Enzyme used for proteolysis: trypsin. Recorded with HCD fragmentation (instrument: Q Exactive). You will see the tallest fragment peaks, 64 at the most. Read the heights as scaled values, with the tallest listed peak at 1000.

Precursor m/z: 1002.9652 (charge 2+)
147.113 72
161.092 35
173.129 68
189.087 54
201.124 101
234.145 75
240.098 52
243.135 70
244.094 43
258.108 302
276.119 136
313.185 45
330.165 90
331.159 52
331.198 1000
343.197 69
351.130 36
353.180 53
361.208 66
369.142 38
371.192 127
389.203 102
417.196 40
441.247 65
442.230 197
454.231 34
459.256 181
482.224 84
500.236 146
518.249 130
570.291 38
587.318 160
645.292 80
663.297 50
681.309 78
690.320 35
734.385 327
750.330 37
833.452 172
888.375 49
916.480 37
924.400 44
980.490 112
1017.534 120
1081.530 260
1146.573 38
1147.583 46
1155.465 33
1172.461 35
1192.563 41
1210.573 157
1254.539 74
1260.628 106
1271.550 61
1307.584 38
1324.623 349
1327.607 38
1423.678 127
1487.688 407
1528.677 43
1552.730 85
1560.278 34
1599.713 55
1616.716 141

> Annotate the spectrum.
147.113: y1 +K
234.145: y2 +S
331.198: y3 +P
459.256: y4 +Q
587.318: y5 +Q
734.385: y6 +F
833.452: y7 +V
980.490: y8 +M(+15.99)
1081.530: y9 +T
1210.573: y10 +E
1324.623: y11 +N
1487.688: y12 +Y
1616.716: y13 +E
189.087: b2 +TS
276.119: b3 +S
389.203: b4 +L
518.249: b5 +E
681.309: b6 +Y
924.400: b8 +NE
1271.550: b11 +TM(+15.99)V
313.185: y3-H2O
441.247: y4-H2O
442.230: y4-NH3
570.291: y5-NH3
1017.534: y9-CH4SO
1146.573: y10-CH4SO
1192.563: y10-H2O
1260.628: y11-CH4SO
1307.584: y11-NH3
1423.678: y12-CH4SO
1552.730: y13-CH4SO
1599.713: y13-NH3
258.108: b3-H2O
371.192: b4-H2O
500.236: b5-H2O
663.297: b6-H2O
1155.465: b10-NH3
1528.677: b13-H2O
161.092: a2
361.208: a4
173.129: int SL-CO
201.124: int SL
243.135: int LE
244.094: int NE
330.165: int SLE
417.196: int SSLE
1147.583: y10-CH4SO isotope

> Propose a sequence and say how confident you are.
- TSSLEYNETM(+15.99)VFQQPSK | 99%

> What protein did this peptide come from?
5'-3' exoribonuclease 1 (XRN1, P22147), residues 747 to 763.

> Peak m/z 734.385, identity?
m/z 734.385 = y6; the last 6 residues (FQQPSK), charge 1+.

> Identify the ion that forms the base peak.
Peak m/z 331.198 -> y3: the last 3 residues (PSK), charge 1+.